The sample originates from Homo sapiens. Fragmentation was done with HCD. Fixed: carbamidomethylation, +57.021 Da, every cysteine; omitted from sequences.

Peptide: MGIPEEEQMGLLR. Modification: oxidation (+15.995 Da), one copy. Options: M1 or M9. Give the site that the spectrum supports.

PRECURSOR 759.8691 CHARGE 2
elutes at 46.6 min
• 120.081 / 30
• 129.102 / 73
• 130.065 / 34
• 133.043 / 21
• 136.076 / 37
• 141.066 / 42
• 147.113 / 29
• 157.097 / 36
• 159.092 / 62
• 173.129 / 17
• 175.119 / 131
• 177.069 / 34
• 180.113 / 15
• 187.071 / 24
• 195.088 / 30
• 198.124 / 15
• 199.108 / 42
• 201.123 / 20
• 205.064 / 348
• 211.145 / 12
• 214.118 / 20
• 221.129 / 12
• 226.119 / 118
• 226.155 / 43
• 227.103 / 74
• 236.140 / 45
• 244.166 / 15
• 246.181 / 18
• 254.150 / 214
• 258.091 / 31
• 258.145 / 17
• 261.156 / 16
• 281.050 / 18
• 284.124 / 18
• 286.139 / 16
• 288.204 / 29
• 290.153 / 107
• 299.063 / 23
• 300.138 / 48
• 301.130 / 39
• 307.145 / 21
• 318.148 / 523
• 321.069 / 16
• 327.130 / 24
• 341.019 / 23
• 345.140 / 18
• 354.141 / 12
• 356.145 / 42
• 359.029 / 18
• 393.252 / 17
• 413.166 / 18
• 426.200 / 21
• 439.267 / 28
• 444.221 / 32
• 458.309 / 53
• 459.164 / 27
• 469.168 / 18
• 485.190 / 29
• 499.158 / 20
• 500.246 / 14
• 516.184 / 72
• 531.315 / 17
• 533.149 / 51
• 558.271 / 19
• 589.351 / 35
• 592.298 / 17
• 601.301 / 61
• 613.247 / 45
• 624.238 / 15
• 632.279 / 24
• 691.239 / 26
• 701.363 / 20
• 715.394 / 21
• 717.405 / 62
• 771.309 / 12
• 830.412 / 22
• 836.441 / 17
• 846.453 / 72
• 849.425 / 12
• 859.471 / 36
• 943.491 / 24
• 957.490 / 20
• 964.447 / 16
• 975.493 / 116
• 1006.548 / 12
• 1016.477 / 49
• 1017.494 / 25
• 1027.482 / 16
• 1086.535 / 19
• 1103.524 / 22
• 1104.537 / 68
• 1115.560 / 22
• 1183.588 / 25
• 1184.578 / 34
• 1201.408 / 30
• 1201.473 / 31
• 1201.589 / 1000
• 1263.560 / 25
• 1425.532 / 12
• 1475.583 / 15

Site: M1. Peptide: M(ox)GIPEEEQMGLLR. b2 at 205.064, b3 at 318.148 and y10 at 1201.589: consistent with M1, not with M9.

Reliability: 0.99
Labelled peaks: 141.07 b2-CH4SO | 175.12 y1 | 177.07 a2 | 199.11 int PE-CO | 205.06 b2 | 211.15 int IP | 227.10 int PE | 254.15 b3-CH4SO | 288.20 y2 | 290.15 a3 | 300.14 b3-H2O | 318.15 b3 | 356.15 int PEE | 458.31 y4 | 485.19 int PEEE | 589.35 y5 | 592.30 y10-H2O++ | 601.30 y10++ | 613.25 int PEEEQ | 717.41 y6 | 846.45 y7 | 957.49 y8-H2O | 975.49 y8 | 1086.54 y9-H2O | 1104.54 y9 | 1183.59 y10-H2O | 1201.59 y10